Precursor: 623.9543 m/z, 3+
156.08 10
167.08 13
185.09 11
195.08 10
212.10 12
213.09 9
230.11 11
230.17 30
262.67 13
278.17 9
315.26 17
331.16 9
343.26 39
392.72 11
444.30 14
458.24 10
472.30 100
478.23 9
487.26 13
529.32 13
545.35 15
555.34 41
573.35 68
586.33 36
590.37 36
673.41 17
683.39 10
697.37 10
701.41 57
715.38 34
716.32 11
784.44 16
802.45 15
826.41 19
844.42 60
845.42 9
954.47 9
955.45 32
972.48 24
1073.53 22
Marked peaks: 472.30: b2; 844.42: b6; 343.26: b1; 715.38: b5; 955.45: y7; 826.41: b6-H2O or y6; 444.30: a2; 529.32: b3; 716.32: b5 isotope; 697.37: b5-H2O; 458.24: b7^2+; 478.23: y7^2+; 845.42: b6 isotope
Best candidate: [TMT6plex]-LEGVSEAEVAY[Phospho]AS[Phospho]R
Estimated confidence: moderate, 80%
Could also be: [TMT6plex]-LEGVS[Phospho]EAEVAYAS[Phospho]R, very low, 10%
The site of the modification is ambiguous.
Protein: Collagen alpha-4(VI) chain (Col6a4, A2AX52)
Location: 2165-2178
Organism: Mus musculus

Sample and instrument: This sample is of Mus musculus origin. MS2 resolution: low (0.5 m/z tolerance).